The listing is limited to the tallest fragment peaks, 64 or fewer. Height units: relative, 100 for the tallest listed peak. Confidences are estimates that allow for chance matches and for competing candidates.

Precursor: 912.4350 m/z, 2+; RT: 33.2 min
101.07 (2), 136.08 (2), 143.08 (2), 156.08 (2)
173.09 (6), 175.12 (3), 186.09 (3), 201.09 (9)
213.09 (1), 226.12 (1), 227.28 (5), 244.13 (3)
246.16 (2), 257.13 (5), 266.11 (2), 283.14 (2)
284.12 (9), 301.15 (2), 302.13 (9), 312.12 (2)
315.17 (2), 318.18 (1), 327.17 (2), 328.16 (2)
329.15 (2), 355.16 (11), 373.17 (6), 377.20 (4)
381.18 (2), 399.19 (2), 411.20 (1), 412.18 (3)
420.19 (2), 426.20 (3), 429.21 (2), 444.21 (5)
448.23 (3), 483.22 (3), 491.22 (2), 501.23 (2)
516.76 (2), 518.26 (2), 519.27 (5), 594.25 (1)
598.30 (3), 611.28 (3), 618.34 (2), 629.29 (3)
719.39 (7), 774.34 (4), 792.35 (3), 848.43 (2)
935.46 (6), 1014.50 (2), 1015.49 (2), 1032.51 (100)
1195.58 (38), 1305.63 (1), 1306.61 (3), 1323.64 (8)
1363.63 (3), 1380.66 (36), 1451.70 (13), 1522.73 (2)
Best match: AETAAGQYPSETVAAMAR
Estimated confidence: 99%
Also possible: none found
Modified residues: none
Formula: C76H122N22O28S
Error: +1.9 ppm
Intensity explained: 91%
Cleavages seen: 16 of 17
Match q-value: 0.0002
Neutral mass: 1822.855 Da
Termini: one end was not made by the enzyme
Stretches of unproven order: A1-E2
Marked peaks:
101.07 (2) imm Q, 136.08 (2) imm Y, 143.08 (2) internal-AA, 156.08 (2) n/a
173.09 (6) a2, 175.12 (3) y1, 186.09 (3) internal-GQ, 201.09 (9) b2
213.09 (1) n/a, 226.12 (1) internal-TAA-H2O, 227.28 (5) n/a, 244.13 (3) internal-TAA
246.16 (2) y2, 257.13 (5) internal-AGQ, 266.11 (2) n/a, 283.14 (2) n/a
284.12 (9) b3-H2O, 301.15 (2) internal-TAAG, 302.13 (9) b3, 312.12 (2) n/a
315.17 (2) n/a, 318.18 (1) n/a, 327.17 (2) n/a, 328.16 (2) internal-AAGQ
329.15 (2) n/a, 355.16 (11) b4-H2O, 373.17 (6) b4, 377.20 (4) y3
381.18 (2) n/a, 399.19 (2) n/a, 411.20 (1) n/a, 412.18 (3) n/a
420.19 (2) internal-AGQY, 426.20 (3) b5-H2O, 429.21 (2) n/a, 444.21 (5) b5
448.23 (3) y4, 483.22 (3) b6-H2O, 491.22 (2) n/a, 501.23 (2) b6
516.76 (2) y10++, 518.26 (2) n/a, 519.27 (5) y5, 594.25 (1) n/a
598.30 (3) y11++, 611.28 (3) b7-H2O, 618.34 (2) y6, 629.29 (3) b7
719.39 (7) y7, 774.34 (4) b8-H2O, 792.35 (3) b8, 848.43 (2) y8
935.46 (6) y9, 1014.50 (2) y10-H2O, 1015.49 (2) y10-NH3, 1032.51 (100) y10
1195.58 (38) y11, 1305.63 (1) y12-H2O, 1306.61 (3) y12-NH3, 1323.64 (8) y12
1363.63 (3) y13-NH3, 1380.66 (36) y13, 1451.70 (13) y14, 1522.73 (2) y15

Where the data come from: Digestion protease: trypsin. Peptides were fragmented with HCD.